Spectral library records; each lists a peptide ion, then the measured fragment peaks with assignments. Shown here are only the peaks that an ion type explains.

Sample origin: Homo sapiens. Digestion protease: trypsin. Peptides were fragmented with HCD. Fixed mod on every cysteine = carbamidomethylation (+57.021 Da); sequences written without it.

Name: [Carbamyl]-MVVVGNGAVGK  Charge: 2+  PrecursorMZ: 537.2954
```text
* (129.104 23.4) [y1-H2O]
* (130.088 11.8) [y1-NH3]
* (147.060 26.1) [a1]
* (147.114 14.3) [y1]
* (171.151 14.0) [int(VV-CO)]
* (175.055 100.0) [b1]
* (186.125 2.7) [y2-H2O]
* (199.146 9.0) [int(VV)]
* (204.137 19.4) [y2]
* (246.130 5.8) [a2]
* (274.125 94.6) [b2]
* (300.134 2.9) [int(GNGA)]
* (303.205 19.4) [y3]
* (345.198 3.2) [a3]
* (373.194 39.2) [b3]
* (374.243 2.5) [y4]
* (431.265 9.3) [y5]
* (472.260 5.9) [b4]
* (545.311 7.0) [y6]
* (602.332 88.1) [y7]
* (700.348 2.9) [b7]
* (701.401 87.3) [y8]
* (800.470 61.0) [y9]
* (899.540 11.5) [y10]
```
Conf.: 0.99

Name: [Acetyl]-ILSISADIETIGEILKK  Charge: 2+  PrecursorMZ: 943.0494
```text
* (128.107 72.8) [a1]
* (129.102 24.7) [y1-H2O]
* (147.113 15.1) [y1]
* (241.191 80.9) [a2]
* (269.186 53.3) [b2]
* (272.161 10.8) [int(ISA)]
* (300.155 20.4) [int(ADI)]
* (314.207 10.4) [int(LSI)]
* (338.207 100.0) [b3-H2O]
* (356.218 54.3) [b3]
* (387.186 11.9) [int(ISAD)]
* (451.288 23.0) [y8²⁺]
* (501.372 23.8) [y4]
* (687.437 38.7) [y6]
* (901.559 19.4) [y8]
* (1030.601 22.0) [y9]
* (1143.679 18.5) [y10]
* (1329.759 37.2) [y12]
* (1416.792 83.9) [y13]
* (1616.901 47.0) [y15]
```
Conf.: 0.99